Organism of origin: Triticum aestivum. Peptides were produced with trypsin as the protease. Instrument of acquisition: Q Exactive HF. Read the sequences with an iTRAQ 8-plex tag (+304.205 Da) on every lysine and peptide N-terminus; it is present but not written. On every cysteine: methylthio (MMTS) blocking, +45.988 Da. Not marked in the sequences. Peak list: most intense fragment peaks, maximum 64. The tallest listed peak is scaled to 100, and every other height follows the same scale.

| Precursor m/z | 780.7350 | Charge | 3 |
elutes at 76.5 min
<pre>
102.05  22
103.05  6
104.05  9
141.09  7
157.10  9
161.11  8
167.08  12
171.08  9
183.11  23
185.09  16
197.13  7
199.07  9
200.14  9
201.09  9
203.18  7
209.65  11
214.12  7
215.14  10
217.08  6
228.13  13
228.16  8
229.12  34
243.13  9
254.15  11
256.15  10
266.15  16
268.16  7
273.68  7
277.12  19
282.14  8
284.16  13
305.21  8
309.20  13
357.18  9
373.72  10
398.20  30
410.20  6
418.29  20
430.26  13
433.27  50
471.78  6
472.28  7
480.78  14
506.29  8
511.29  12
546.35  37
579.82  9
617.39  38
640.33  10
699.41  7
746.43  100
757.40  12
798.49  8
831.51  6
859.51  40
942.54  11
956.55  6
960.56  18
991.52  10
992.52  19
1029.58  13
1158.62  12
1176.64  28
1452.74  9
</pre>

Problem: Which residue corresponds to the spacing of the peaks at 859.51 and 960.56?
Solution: The observed gap, 101.05, agrees with the residue mass of threonine (T), 101.05.

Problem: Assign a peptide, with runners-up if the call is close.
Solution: QIAEITSEFEMPSVNLEV 0.99

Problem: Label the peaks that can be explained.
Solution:
mz,ion
746.43,b4
433.27,b1
859.51,b5
617.39,b3
546.35,b2
229.12,y2-H2O
398.20,int. PSVN
1176.64,b8
102.05,immonium E
277.12,int. EF
960.56,b6
266.15,int. PSV-H2O
185.09,int. PS
284.16,int. PSV
228.13,int. NL
1029.58,b7-H2O
511.29,int. PSVNL
167.08,int. PS-H2O
1158.62,b8-H2O
757.40,y7
942.54,b6-H2O
640.33,int. PSVNLE
215.14,int. IT
157.10,int. PS-CO
199.07,int. SE-H2O
1452.74,b10
201.09,int. AE
200.14,int. NL-CO
243.13,int. EI
357.18,int. NLE
104.05,immonium M
305.21,whole tag
197.13,int. IT-H2O
214.12,int. VN
217.08,int. SE
831.51,a5